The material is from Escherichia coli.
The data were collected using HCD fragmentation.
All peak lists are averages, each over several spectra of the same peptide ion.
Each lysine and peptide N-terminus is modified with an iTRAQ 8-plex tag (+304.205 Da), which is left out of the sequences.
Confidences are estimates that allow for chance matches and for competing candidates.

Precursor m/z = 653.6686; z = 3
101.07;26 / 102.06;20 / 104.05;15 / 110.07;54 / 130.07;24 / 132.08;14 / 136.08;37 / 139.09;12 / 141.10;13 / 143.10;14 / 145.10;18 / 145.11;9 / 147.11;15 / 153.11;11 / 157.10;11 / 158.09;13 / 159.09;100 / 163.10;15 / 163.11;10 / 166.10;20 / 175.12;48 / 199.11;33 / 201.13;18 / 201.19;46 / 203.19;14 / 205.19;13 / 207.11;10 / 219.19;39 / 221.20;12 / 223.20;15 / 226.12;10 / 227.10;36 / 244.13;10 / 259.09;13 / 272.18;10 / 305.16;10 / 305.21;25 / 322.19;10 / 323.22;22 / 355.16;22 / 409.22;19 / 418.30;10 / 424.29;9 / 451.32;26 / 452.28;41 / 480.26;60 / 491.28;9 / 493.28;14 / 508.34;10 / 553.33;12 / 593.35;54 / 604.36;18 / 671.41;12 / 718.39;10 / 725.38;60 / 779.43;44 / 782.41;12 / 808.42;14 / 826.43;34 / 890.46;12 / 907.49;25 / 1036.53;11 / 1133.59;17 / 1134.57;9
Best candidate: FTGDTPEQWLASFR
Posterior probability: 99%
Modifications: only the fixed ones
Monoisotopic mass: 1957.9841 Da
Intensity explained: 54%
Protein match: Uncharacterized protein YrdB (yrdB, P45795)
Assignments: imm(Q) 101.07, imm(E) 102.06, y1-NH3+ 158.09, imm(W) 159.09, y1+ 175.12, int(TP) 199.11, int(PE) 227.10, y2-NH3+ 305.16, cleaved tag 305.21, y2+ 322.19, int(PEQ) 355.16, y3+ 409.22, a1+ 424.29, b1+ 452.28, y4+ 480.26, b2+ 553.33, y5+ 593.35, b4+ 725.38, y6+ 779.43, b5-H2O+ 808.42, b5+ 826.43, y7-NH3+ 890.46, y7+ 907.49, y8+ 1036.53, y9+ 1133.59